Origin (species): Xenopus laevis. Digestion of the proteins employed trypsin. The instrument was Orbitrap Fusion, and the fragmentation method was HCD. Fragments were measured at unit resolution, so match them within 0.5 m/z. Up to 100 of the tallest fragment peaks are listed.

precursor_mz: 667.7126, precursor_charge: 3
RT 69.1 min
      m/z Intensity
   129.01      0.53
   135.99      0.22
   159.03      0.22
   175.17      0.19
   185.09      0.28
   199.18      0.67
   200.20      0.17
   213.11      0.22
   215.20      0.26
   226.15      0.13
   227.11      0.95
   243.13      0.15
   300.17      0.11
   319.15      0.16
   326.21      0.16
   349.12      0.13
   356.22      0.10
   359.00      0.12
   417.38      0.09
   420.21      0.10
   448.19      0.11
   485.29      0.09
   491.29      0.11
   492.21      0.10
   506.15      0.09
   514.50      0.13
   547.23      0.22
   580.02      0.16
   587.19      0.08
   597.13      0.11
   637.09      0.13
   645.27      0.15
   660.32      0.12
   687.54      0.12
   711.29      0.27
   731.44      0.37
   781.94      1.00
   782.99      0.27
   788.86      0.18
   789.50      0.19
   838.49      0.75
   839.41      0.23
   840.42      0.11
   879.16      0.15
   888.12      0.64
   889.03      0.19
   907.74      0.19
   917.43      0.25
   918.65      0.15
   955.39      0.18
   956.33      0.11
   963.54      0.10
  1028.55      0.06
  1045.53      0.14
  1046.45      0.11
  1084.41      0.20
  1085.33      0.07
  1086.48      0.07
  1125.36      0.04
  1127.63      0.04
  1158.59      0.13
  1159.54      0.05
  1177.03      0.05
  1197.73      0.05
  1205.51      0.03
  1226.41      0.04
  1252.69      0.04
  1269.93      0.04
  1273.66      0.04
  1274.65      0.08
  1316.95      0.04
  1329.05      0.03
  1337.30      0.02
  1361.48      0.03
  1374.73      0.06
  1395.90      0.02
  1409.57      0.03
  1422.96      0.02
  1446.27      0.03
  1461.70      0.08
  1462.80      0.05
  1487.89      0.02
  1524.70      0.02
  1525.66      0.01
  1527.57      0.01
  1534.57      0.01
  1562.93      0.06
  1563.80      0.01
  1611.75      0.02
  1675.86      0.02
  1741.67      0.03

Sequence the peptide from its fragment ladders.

Precursor: m/z 667.7126; charge: 3+; neutral mass: 2000.116 Da.

Reading from the C-terminal end, the y series starts at water plus a proton (19.018):
y1 175.17: +156.15 = R
y3 319.15: +143.98 = possibly G + S
y4 448.19: +129.04 = E
y5 547.23: +99.04 = V
y6 660.32: +113.09 = L/I
y7 789.50: +129.18 = E
y8 917.43: +127.93 = K/Q
y9 1045.53: +128.10 = K/Q
y10 1158.59: +113.06 = L/I
y11 1273.66: +115.07 = D
y12 1374.73: +101.07 = T
y13 1461.70: +86.97 = S
y14 1562.93: +101.23 = T
y15 1675.86: +112.93 = L/I
From the final y ion to the full peptide (MH+): 325.26 = a gap, left open

b series | from N-terminus | start H+ (1.007):
b2 227.11: +226.10 = possibly E + P, or L/I + L/I
b3 326.21: +99.10 = V
b(n) 1084.41: +758.20 = a gap, left open

That gives (226.10 Da)VLTSTDL(K/Q)(K/Q)ELVE(143.98 Da)R; these steps do not settle the rest. Any L could be I.

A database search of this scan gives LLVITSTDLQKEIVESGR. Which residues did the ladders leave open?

226.10: LL, 226.168 by calculation
143.98: SG, 144.053 by calculation
The whole peptide comes to 2000.115 Da, against 2000.116 measured.

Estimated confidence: 99%
Assignments: y(1) (175.17), a(2) (199.18), b(2) (227.11), y(3) (319.15), b(3) (326.21), y(4) (448.19), y(5) (547.23), y(10)^2 (580.02), y(11)^2 (637.09), y(6) (660.32), y(13)^2 (731.44), y(14)^2 (781.94), y(7) (789.50), y(15)^2 (838.49), y(16)-H2O^2 (879.16), y(16)^2 (888.12), y(8) (917.43), y(9)-NH3 (1028.55), y(9) (1045.53), y(9)+i (1046.45), b(10) (1084.41), b(10)+i (1085.33), y(10) (1158.59), y(10)+i (1159.54), y(11) (1273.66), y(12) (1374.73), y(13) (1461.70), y(13)+i (1462.80), y(14) (1562.93), y(14)+i (1563.80), y(15) (1675.86)